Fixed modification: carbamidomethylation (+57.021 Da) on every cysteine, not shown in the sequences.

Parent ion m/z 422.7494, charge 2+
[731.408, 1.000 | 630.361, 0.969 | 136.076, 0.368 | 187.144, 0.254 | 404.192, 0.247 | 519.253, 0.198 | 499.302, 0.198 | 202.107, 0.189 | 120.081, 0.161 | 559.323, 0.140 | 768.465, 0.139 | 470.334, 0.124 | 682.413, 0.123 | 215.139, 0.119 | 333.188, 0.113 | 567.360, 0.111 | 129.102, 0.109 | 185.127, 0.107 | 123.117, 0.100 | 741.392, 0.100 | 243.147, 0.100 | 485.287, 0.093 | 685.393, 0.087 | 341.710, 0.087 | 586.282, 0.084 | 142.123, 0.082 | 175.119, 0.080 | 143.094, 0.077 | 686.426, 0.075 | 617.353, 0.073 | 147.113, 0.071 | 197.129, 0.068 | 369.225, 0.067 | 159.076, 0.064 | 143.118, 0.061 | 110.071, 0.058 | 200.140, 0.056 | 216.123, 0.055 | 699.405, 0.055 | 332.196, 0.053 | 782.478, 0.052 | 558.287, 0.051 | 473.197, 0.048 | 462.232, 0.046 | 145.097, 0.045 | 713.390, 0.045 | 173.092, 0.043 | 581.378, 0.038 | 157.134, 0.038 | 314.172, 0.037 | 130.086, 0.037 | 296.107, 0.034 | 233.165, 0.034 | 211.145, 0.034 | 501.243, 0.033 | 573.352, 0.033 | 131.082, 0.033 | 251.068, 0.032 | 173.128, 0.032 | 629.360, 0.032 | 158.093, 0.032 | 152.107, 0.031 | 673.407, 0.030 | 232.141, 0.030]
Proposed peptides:
1) ITANLFR[+10.0083], 0.98
Modifications: a heavy SILAC label on R7 | Calculated mass: 843.4842 Da | Precursor mass error: +0.0 ppm | Explained intensity: 41% | Backbone bonds with an ion: 5 of 6 | Protein: Alpha-mannosidase 2 (MAN2A1, Q16706) | Observed mass: 843.484 Da
Fragment matches:
[731.408, 1.000 <y6> | 630.361, 0.969 <y5> | 136.076, 0.368 <unassigned> | 187.144, 0.254 <a2> | 404.192, 0.247 <unassigned> | 519.253, 0.198 <unassigned> | 499.302, 0.198 <unassigned> | 202.107, 0.189 <unassigned> | 120.081, 0.161 <F immonium> | 559.323, 0.140 <y4> | 768.465, 0.139 <unassigned> | 470.334, 0.124 <unassigned> | 682.413, 0.123 <unassigned> | 215.139, 0.119 <b2> | 333.188, 0.113 <unassigned> | 567.360, 0.111 <unassigned> | 129.102, 0.109 <unassigned> | 185.127, 0.107 <y1> | 123.117, 0.100 <unassigned> | 741.392, 0.100 <unassigned> | 243.147, 0.100 <unassigned> | 485.287, 0.093 <unassigned> | 685.393, 0.087 <unassigned> | 341.710, 0.087 <unassigned> | 586.282, 0.084 <unassigned> | 142.123, 0.082 <unassigned> | 175.119, 0.080 <unassigned> | 143.094, 0.077 <unassigned> | 686.426, 0.075 <unassigned> | 617.353, 0.073 <unassigned> | 147.113, 0.071 <unassigned> | 197.129, 0.068 <b2-H2O> | 369.225, 0.067 <unassigned> | 159.076, 0.064 <unassigned> | 143.118, 0.061 <unassigned> | 110.071, 0.058 <unassigned> | 200.140, 0.056 <unassigned> | 216.123, 0.055 <unassigned> | 699.405, 0.055 <unassigned> | 332.196, 0.053 <y2> | 782.478, 0.052 <unassigned> | 558.287, 0.051 <unassigned> | 473.197, 0.048 <unassigned> | 462.232, 0.046 <unassigned> | 145.097, 0.045 <int(TA-CO)> | 713.390, 0.045 <unassigned> | 173.092, 0.043 <int(TA)> | 581.378, 0.038 <unassigned> | 157.134, 0.038 <unassigned> | 314.172, 0.037 <unassigned> | 130.086, 0.037 <unassigned> | 296.107, 0.034 <unassigned> | 233.165, 0.034 <unassigned> | 211.145, 0.034 <unassigned> | 501.243, 0.033 <unassigned> | 573.352, 0.033 <unassigned> | 131.082, 0.033 <unassigned> | 251.068, 0.032 <unassigned> | 173.128, 0.032 <unassigned> | 629.360, 0.032 <unassigned> | 158.093, 0.032 <unassigned> | 152.107, 0.031 <unassigned> | 673.407, 0.030 <unassigned> | 232.141, 0.030 <unassigned>]

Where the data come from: Material from Homo sapiens was analysed. The proteins were cleaved with trypsin. The instrument in this experiment was Orbitrap Fusion Lumos. Processing: isotope clusters collapsed and converted to charge 1; other peaks left as measured.